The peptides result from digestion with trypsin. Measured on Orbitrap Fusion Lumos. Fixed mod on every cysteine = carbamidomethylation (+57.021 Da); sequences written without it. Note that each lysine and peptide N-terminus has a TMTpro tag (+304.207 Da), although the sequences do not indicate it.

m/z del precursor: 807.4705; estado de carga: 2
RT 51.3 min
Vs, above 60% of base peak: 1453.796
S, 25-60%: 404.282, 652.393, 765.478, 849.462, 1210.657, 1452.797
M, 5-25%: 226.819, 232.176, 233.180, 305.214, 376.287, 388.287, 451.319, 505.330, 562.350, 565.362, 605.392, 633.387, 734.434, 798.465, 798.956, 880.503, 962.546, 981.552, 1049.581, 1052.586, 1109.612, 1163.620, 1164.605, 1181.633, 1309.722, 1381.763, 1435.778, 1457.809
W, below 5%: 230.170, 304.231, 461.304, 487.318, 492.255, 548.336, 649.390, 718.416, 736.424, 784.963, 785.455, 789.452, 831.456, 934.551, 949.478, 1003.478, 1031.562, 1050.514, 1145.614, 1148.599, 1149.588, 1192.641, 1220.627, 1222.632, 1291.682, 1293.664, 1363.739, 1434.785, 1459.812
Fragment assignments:
y1 +K: 451.319
y2 +N: 565.362
y3 +S: 652.393
y4 +L: 765.478
y5 +D: 880.503
y6 +T: 981.552
y7 +A: 1052.586
y8 +G: 1109.612
y9 +T: 1210.657
b1 +V: 404.282
b2 +T: 505.330
b3 +G: 562.350
b4 +A: 633.387
b5 +T: 734.434
b6 +D: 849.462
b7 +L: 962.546
b8 +S: 1049.581
b9 +N: 1163.620
y2-NH3: 548.336
y9-H2O: 1192.641
b2-H2O: 487.318
b6-H2O: 831.456
b8-H2O: 1031.562
b9-H2O: 1145.614
a1: 376.287
a4: 605.392
a7: 934.551
prec-H2O^2: 798.465
prec-NH3^2: 798.956
tag ion: 305.214
Putative peptide: VTGATDLSNK - secure, 99%
Modified residues: only the fixed ones; Formula: C57[13C]14H122N14[15N]4O23; Calculated monoisotopic mass: 1612.9281 Da; Cleavages seen: 9 of 9; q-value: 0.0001; Residues the ladder does not order: none